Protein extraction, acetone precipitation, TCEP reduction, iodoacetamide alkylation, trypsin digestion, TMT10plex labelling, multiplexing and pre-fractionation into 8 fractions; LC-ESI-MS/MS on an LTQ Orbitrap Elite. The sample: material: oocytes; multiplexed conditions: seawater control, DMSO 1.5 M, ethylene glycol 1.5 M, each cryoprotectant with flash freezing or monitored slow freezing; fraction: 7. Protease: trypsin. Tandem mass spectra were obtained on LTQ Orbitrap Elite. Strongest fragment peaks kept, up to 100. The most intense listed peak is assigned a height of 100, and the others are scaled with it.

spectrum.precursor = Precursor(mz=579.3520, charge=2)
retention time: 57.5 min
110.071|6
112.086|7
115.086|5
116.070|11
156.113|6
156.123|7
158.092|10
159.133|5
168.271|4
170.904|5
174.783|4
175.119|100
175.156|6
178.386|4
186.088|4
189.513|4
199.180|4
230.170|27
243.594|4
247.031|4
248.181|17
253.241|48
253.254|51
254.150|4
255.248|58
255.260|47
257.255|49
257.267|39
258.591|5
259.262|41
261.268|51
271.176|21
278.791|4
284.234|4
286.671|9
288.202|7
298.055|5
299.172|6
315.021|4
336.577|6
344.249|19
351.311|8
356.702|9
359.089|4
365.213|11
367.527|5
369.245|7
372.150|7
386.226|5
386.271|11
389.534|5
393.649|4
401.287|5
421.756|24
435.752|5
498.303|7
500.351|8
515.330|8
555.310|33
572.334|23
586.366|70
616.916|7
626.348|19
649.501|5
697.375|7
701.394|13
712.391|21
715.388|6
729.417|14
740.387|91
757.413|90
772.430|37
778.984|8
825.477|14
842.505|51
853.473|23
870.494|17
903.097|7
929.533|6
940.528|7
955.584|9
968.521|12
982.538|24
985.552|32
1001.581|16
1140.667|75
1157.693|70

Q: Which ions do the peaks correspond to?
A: y1 175.119, y2 288.202, y3 401.287, y4 515.330, y5 586.366, y6 701.394, y7 772.430, b1 386.271, b3 572.334, b5 757.413, b6 870.494, b6^2+ 435.752, y1-NH3 158.092, y2-NH3 271.176, y4-NH3 498.303, b3-NH3 555.310, b4-NH3 626.348, b5-NH3 740.387, b6-NH3 853.473, a5 729.417, a6 842.505, prec 1157.693, internal-ANI 299.172, internal-ADAN 372.150, imm R-NH3 112.086, tag ion 230.170

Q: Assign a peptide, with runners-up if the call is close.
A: {"[TMT6plex]-RADANILR": 0.99}

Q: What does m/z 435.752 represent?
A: For m/z 435.752, the assignment is b6^2+: the first 6 residues (RADANI), charge 2+.

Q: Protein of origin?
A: Vitellogenin (MGAL_10B083961, A0A8B6F3S5), residues 387 to 394.